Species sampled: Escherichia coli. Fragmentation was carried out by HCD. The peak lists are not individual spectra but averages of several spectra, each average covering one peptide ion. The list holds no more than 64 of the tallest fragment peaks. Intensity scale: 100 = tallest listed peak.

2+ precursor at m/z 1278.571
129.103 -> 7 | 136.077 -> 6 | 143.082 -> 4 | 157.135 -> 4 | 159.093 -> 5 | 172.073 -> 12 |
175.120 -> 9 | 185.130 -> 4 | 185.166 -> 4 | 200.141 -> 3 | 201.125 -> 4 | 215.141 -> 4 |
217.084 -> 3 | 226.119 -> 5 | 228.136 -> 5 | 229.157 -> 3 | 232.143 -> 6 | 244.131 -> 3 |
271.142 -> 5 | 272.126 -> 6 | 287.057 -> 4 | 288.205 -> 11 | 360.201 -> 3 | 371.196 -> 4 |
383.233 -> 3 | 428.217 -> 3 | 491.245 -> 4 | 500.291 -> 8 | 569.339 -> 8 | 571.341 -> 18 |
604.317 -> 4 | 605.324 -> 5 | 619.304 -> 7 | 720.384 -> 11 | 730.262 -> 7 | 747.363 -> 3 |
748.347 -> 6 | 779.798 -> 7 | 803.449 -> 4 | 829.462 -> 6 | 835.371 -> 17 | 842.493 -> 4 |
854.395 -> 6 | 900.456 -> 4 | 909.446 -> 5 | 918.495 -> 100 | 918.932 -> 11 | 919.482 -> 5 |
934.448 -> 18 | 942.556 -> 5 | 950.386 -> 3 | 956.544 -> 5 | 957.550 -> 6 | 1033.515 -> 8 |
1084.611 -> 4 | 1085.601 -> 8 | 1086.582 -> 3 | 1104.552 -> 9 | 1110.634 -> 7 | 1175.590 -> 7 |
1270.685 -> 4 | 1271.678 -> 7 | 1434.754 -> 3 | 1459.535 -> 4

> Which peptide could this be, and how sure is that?
AAEVDDADYC[Carbamidomethyl]ATVAAVVSEQMQGR
Confidence in the match: very strong, 99%

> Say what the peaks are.
m/z 136.08: Imm-Y
m/z 143.08: b2+
m/z 175.12: y1+
m/z 232.14: y2+
m/z 244.13: a3+
m/z 272.13: b3+
m/z 360.20: y3+
m/z 371.20: b4+
m/z 491.25: y4+
m/z 619.30: y5+
m/z 748.35: y6+
m/z 835.37: y7+
m/z 934.45: y8+
m/z 950.39: b9+
m/z 1033.52: y9+
m/z 1104.55: y10+
m/z 1175.59: y11+

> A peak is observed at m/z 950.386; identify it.
Peak m/z 950.386 -> b9+: the first 9 residues (AAEVDDADY), charge 1+.

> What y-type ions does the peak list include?
y1, y2, y3, y4, y5, y6, y7, y8, y9, y10 and y11.